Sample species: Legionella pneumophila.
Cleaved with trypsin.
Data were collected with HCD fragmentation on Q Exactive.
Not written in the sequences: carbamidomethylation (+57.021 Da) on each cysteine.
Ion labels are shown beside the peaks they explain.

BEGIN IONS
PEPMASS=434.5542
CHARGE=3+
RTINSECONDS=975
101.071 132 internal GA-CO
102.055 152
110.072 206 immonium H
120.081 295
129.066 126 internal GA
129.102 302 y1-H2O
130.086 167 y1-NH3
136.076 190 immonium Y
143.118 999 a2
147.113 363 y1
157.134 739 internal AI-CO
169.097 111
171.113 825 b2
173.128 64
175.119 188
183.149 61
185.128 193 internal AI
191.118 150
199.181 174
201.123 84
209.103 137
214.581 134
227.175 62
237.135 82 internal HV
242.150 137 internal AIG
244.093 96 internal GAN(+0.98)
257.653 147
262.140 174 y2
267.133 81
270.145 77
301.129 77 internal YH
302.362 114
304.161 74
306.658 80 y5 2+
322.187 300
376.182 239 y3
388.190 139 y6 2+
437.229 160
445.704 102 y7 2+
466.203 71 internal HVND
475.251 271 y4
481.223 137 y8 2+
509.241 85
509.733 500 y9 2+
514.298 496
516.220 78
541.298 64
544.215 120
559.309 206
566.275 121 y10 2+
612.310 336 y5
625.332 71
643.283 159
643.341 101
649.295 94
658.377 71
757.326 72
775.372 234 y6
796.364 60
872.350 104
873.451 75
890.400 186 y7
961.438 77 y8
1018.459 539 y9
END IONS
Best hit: VAIGAN(+0.98)YHVNDK
Reliability: 50%
Not ruled out: VALGAN(+0.98)YHVNDK [50%]
I/L variants: identical fragment masses.
Precursor neutral mass: 1300.641 Da